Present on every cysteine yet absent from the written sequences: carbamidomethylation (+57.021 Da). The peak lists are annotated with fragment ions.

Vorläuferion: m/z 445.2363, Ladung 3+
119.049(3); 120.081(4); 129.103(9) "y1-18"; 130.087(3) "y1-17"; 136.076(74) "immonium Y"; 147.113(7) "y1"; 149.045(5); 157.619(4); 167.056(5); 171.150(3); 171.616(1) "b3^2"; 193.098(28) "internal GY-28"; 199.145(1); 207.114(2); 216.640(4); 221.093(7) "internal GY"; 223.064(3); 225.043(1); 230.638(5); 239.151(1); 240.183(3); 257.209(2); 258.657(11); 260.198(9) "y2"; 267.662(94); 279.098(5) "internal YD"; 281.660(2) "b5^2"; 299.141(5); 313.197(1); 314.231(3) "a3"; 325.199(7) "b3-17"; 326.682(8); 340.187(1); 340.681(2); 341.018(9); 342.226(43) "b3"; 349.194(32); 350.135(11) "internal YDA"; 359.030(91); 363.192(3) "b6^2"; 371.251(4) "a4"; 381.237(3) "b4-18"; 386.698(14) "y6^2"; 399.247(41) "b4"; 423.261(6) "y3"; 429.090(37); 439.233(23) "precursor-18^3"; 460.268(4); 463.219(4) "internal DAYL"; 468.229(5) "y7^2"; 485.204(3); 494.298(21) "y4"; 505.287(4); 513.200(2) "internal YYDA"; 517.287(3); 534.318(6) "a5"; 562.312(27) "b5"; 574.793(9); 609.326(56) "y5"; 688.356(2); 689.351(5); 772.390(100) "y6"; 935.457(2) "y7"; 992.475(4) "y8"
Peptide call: RGKGYYDAYLK - 0.99
Mass error: +3.3 ppm
Intensity explained: 59%
Bonds covered: 8 of 10
Protein: 5-formyltetrahydrofolate cyclo-ligase (MTHFS, P49914)
Location: 148-158
Organism: Homo sapiens
Observed mass: 1332.687 Da
Residues the ladder does not order: R1-K3

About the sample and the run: The analysed material came from Homo sapiens. The spectra were recorded with HCD fragmentation.